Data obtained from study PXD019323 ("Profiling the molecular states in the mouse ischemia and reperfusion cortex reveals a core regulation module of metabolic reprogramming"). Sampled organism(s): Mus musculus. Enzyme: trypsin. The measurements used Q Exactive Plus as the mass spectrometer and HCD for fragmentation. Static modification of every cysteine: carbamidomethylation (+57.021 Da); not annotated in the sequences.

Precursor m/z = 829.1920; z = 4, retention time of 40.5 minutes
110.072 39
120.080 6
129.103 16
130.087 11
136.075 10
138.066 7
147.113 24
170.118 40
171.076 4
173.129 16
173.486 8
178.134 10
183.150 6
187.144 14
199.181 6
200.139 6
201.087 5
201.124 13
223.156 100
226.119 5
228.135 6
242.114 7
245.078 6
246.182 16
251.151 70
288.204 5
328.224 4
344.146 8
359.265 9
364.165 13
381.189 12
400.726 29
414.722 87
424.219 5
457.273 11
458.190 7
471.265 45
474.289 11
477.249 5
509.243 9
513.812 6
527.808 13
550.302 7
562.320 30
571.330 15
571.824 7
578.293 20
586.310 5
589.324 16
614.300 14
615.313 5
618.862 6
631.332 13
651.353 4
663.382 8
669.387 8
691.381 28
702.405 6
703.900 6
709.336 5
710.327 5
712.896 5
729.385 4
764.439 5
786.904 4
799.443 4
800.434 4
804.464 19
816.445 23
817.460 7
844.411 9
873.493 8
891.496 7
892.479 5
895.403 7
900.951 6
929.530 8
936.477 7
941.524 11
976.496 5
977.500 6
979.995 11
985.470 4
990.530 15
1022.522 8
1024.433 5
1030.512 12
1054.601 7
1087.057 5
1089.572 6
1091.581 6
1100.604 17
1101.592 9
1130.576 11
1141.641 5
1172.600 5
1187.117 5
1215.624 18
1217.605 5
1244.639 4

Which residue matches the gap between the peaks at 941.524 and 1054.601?
The residue mass of leucine or isoleucine (L/I) is 113.084, which matches the gap of 113.077.

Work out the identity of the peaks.
147.113: y1+ +K
246.182: y2+ +V
359.265: y3+ +L
474.289: y4+ +D
589.324: y5+ +D
702.405: y6+ +I
816.445: y7+ +N
929.530: y8+ +I
1100.604: y10+ +GN
1215.624: y11+ +D
729.385: y13++ +NK
786.904: y14++ +D
844.411: y15++ +D
900.951: y16++ +L
936.477: y17++ +A
979.995: y18++ +S
1030.512: y19++ +T
1087.057: y20++ +L
1130.576: y21++ +S
1187.117: y22++ +I
251.151: b2+ +HI
477.249: b4+ +PE
614.300: b5+ +H
414.722: b6++ +K(hib)
941.524: b7+ +L
471.265: b7++
1054.601: b8+ +I
527.808: b8++
1141.641: b9+ +S
571.330: b9++
129.103: y1-H2O+
130.087: y1-NH3+
457.273: y4-NH3+
562.320: b9-H2O++
618.862: b10-H2O++
669.387: b11-H2O++
712.896: b12-H2O++
977.500: b17-NH3++
223.156: a2+
586.310: a5+
173.129: IS-CO internal
200.139: NI-CO internal
201.124: IS internal
228.135: NI internal
328.224: K(hib)L internal
344.146: LDD internal
364.165: PEH internal
458.190: LDDN internal
578.293: PEHK(hib) internal
691.381: PEHK(hib)L internal
804.464: PEHK(hib)LI internal
110.072: imm. H

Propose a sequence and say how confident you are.
HIPEHK(hib)LISLTSALDDNKDGNINIDDLVK - 0.90

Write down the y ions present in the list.
y1, y2, y3, y4, y5, y6, y7, y8, y10, y11, y13, y14, y15, y16, y17, y18, y19, y20, y21 and y22.

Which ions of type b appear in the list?
b2, b4, b5, b6, b7, b8 and b9.

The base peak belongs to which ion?
At m/z 223.156 the ion is a2+, which denotes the first 2 residues (HI), charge 1+, minus CO.